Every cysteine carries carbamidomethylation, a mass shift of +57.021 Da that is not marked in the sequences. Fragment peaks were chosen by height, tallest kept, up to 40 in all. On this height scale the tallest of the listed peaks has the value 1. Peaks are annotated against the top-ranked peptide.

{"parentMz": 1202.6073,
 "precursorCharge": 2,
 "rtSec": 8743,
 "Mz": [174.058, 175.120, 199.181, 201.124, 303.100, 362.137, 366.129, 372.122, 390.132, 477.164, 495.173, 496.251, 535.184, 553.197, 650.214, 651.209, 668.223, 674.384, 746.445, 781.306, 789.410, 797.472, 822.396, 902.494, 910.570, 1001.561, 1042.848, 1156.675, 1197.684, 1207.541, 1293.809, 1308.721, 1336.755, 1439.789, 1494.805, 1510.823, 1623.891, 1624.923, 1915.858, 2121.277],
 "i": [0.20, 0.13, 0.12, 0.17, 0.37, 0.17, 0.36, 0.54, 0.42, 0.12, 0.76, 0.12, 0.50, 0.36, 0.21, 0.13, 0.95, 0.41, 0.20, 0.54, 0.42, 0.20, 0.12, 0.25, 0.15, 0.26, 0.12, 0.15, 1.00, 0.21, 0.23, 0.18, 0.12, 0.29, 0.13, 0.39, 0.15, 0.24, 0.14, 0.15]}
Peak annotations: b1 174.06, b2 303.10, a3 362.14, internal-SYD 366.13, b3-H2O 372.12, b3 390.13, internal-ESYD 495.17, b4-H2O 535.18, b4 553.20, b5-H2O 650.21, b5 668.22, y7 674.38, b6 781.31, y8 789.41, y9 902.49, y10 1001.56, y12 1197.68, b10 1207.54, y13-NH3 1308.72, y14 1439.79, y15 1510.82
Peptide call: (ac)-MESYDILANQPVVIDNGSGVIK, very strong
Mods: acetylation on the N-terminus; Error: +0.4 ppm; Matched intensity: 75%; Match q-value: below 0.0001; Protein match: Beta-centractin (actr1b, A0A8P4K144); Taxon: Dicentrarchus labrax; Precursor neutral mass: 2403.200 Da

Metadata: Taxonomy: Dicentrarchus labrax. Conditions of this sample: material: liver; time: 85 days of feeding. Cleavage enzyme: trypsin. Tandem mass spectra were obtained on Q Exactive.